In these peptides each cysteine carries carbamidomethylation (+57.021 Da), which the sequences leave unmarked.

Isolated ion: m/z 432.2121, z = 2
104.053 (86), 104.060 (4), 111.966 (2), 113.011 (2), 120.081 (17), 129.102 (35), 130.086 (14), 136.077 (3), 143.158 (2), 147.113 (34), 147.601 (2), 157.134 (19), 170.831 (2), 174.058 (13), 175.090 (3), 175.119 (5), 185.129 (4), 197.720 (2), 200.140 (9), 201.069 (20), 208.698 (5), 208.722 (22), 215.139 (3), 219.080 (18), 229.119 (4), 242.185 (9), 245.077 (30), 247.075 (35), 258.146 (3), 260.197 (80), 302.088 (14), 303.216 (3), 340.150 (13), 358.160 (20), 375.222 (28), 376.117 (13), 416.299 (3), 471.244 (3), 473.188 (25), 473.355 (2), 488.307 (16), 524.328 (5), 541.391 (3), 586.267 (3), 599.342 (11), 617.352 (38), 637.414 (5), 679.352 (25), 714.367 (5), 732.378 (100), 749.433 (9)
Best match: MDEIDLK, 0.99
Mods: none
Precursor error: -1.1 ppm
Explained intensity: 74%
Bond coverage: 6 of 6
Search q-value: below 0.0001
Peak annotations: y_1 = 147.113 | y_2 = 260.197 | y_3 = 375.222 | y_4 = 488.307 | y_5 = 617.352 | y_6 = 732.378 | b_2 = 247.075 | b_3 = 376.117 | y_1-H2O = 129.102 | y_1-NH3 = 130.086 | y_2-H2O = 242.185 | y_5-H2O = 599.342 | y_6-H2O = 714.367 | a_2 = 219.080 | int(ID) = 229.119 | int(DE) = 245.077 | int(DEI-H2O) = 340.150 | int(DEI) = 358.160 | int(EIDL) = 471.244 | int(DEID) = 473.188 | M immonium = 104.053

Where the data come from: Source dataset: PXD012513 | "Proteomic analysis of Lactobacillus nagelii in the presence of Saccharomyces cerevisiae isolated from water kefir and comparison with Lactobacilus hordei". Recorded for this sample: organism: Liquorilactobacillus hordei; strain: TMW 1.1822; material: whole culture cells; treatment: none (single culture); time: 10 hour; medium: water kefir medium. Proteins were digested with trypsin. MS2 spectra: HCD, acquired on Q Exactive HF.